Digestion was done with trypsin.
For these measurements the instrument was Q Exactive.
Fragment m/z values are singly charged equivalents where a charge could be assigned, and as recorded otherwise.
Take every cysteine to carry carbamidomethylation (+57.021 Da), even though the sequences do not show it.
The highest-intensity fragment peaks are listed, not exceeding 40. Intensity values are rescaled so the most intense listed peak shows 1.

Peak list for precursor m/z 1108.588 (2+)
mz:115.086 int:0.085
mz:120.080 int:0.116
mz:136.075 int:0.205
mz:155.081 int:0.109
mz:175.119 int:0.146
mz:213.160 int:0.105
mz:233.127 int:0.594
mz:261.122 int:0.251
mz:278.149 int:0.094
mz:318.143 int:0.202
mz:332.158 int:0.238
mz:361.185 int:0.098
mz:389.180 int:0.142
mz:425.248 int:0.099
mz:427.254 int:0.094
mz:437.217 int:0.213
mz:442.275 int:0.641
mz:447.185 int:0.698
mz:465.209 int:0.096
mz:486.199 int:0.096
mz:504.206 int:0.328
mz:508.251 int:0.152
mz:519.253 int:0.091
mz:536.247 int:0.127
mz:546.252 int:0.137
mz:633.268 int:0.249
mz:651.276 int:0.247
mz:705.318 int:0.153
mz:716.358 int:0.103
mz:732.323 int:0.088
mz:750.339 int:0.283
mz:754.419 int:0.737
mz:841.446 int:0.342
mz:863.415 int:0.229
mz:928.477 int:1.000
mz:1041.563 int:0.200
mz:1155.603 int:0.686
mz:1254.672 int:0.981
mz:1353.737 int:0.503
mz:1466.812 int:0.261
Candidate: FGPYADVLVINVSSPNTPGLR
Confidence: 99%
PTMs: none
Monoisotopic mass: 2215.1637 Da
Explained intensity: 83%
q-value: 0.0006
Source protein: Dihydroorotate dehydrogenase (quinone), mitochondrial (DASC09_035950, A0AAV5QNY5)
Residues: 251-271
Order not fixed by the main ion series: F1-Y4, I10-V12, P15-T17, P18-L20
Ion assignments: immonium F 120.080; immonium Y 136.075; int(GP) 155.081; y1 175.119; int(VL) 213.160; int(PY-CO) 233.127; int(PY) 261.122; int(GPY) 318.143; int(PYA) 332.158; int(GPYA) 389.180; y4-NH3 425.248; int(DVLV) 427.254; a4 437.217; y4 442.275; int(PYAD) 447.185; b4 465.209; a5 508.251; b5 536.247; int(PYADV) 546.252; b6-H2O 633.268; b6 651.276; b7-H2O 732.323; b7 750.339; y7 754.419; y8 841.446; b8 863.415; y9 928.477; y12 1254.672; y13 1353.737; y14 1466.812